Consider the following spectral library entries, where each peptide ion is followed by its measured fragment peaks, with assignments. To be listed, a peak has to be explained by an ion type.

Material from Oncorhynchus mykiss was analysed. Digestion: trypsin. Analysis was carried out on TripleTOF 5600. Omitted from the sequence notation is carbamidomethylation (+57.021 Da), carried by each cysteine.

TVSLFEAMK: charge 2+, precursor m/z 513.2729
- 278.151 | 13.2 <y2>
- 288.150 | 7.9 <b3>
- 349.196 | 7.9 <y3>
- 625.314 | 10.5 <y5>
- 825.417 | 100.0 <y7>
Confidence in the match: strong

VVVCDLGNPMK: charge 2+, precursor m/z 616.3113
- 298.216 | 10.4 <b3>
- 517.245 | 26.2 <y9^2>
- 546.274 | 15.8 <y5>
- 659.356 | 25.6 <y6>
- 774.372 | 31.4 <y7>
- 934.413 | 47.3 <y8>
- 1033.484 | 100.0 <y9>
- 1132.534 | 21.0 <y10>
Confidence in the match: very strong

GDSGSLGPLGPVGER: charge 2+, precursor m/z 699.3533
- 201.123 | 1.4 <int. SL>
- 260.087 | 1.9 <b3>
- 317.111 | 2.3 <b4>
- 361.180 | 6.0 <y3>
- 386.129 | 6.0 <b5-18>
- 404.135 | 3.0 <b5>
- 499.218 | 5.1 <b6-18>
- 517.229 | 8.4 <b6>
- 556.234 | 2.8 <b7-18>
- 557.297 | 8.8 <y5>
- 574.245 | 3.7 <b7>
- 614.326 | 23.8 <y6>
- 727.404 | 5.1 <y7>
- 766.369 | 1.8 <b9-18>
- 824.454 | 38.4 <y8>
- 863.464 | 2.3 <y9-18>
- 864.463 | 5.1 <y9-17>
- 881.478 | 100.0 <y9>
- 994.566 | 19.4 <y10>
- 1081.604 | 4.2 <y11>
- 1138.639 | 1.4 <y12>
Confidence in the match: very strong